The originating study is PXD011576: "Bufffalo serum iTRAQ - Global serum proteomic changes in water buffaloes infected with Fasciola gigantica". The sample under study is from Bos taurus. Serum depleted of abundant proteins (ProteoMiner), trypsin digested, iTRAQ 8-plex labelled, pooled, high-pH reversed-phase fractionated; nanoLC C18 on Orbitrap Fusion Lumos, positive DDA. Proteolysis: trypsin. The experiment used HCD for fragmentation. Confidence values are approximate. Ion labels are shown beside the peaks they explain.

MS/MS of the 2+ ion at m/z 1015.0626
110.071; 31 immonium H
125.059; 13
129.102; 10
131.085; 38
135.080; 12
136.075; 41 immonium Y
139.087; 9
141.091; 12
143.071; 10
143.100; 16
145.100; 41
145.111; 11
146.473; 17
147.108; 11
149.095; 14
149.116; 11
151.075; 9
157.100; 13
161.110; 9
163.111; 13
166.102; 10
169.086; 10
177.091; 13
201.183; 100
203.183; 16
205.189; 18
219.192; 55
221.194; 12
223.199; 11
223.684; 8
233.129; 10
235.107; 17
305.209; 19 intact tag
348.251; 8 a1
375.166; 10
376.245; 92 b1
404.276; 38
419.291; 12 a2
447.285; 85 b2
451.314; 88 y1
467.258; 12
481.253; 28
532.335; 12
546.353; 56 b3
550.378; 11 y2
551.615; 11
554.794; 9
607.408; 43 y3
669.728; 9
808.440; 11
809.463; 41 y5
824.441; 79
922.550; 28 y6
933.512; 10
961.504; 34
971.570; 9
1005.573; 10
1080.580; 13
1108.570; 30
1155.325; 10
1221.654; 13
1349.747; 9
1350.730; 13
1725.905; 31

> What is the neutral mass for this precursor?
The value is 2028.111 Da, the product of (m/z − 1.00728) and 2.

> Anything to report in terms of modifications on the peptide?
Yes. Modification list: an iTRAQ 8-plex tag on the N-terminus and an iTRAQ 8-plex tag on K13.

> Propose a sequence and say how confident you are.
#1 [+304.2054]-AAVYNHFISDGVK[+304.2054], 0.99

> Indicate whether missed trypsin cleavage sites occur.
Missed sites: 0.